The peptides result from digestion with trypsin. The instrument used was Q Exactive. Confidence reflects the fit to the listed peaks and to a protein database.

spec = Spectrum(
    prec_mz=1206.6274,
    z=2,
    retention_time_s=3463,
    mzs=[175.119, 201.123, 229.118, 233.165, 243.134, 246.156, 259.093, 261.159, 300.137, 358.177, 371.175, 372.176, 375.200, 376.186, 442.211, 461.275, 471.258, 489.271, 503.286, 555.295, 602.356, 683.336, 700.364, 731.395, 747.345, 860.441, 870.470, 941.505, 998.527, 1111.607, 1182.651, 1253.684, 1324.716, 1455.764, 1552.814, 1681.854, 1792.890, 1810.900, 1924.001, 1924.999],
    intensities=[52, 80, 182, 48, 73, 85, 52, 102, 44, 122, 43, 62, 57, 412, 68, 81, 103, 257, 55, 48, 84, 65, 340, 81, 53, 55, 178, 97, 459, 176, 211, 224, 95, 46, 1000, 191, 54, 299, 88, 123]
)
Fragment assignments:
  175.119 y1 +R
  246.156 y2 +A
  375.200 y3 +E
  700.364 y6 +PVE
  870.470 y8 +GL
  941.505 y9 +A
  998.527 y10 +G
  1111.607 y11 +I
  1182.651 y12 +A
  1253.684 y13 +A
  1324.716 y14 +A
  1455.764 y15 +M
  1552.814 y16 +P
  1681.854 y17 +E
  1810.900 y18 +E
  1924.001 y19 +I
  229.118 b2 +EV
  376.186 b3 +F
  489.271 b4 +L
  602.356 b5 +I
  731.395 b6 +E
  860.441 b7 +E
  683.336 y6-NH3
  1792.890 y18-H2O
  358.177 b3-H2O
  471.258 b4-H2O
  201.123 a2
  461.275 a4
  233.165 int. FL-CO
  243.134 int. IE
  259.093 int. EE
  261.159 int. FL
  300.137 int. PMA
  371.175 int. PMAA
  372.176 int. IEE
  442.211 int. PMAAA
  503.286 int. FLIE
  555.295 int. PMAAAI
  1924.999 y19 iso1
Peptide candidates: {"EVFLIEEPMAAAIGAGLPVEEAR": "99%"}
Modified residues: none
Elemental formula: C108H174N26O34S
Monoisotopic mass: 2411.2406 Da
Bond coverage: 18 of 22
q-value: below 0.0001
Residues the ladder does not order: E1-V2, G16-L17, P18-E20